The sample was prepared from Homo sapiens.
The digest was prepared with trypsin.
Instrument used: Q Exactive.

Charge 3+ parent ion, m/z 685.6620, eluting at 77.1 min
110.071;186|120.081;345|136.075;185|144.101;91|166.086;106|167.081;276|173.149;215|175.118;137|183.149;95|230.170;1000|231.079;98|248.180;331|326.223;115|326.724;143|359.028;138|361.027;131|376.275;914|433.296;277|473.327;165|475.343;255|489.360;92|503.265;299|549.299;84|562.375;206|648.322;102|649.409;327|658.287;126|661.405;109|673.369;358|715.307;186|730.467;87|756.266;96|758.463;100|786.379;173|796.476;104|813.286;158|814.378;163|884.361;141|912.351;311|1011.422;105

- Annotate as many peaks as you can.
  120.081 (Imm-F), 230.170 (cleaved tag), 376.275 (y1), 475.343 (y2), 562.375 (y3), 649.409 (y4), 658.287 (b4-H3PO4), 715.307 (b5-H3PO4), 756.266 (b4), 796.476 (y5), 813.286 (b5), 814.378 (b6-H3PO4), 884.361 (a6), 912.351 (b6), 1011.422 (b7)

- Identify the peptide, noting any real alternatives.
  [+229.1629]-S[+79.9663]EDDGVVM[+15.9949]TFSSVK[+229.1629]
Match confidence: 99%
Could also be: n/a

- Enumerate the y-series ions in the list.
  y1, y2, y3, y4 and y5.

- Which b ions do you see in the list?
  b4, b5, b6 and b7.

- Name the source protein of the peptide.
  Protein AATF (AATF, Q9NY61), residues 203 to 216.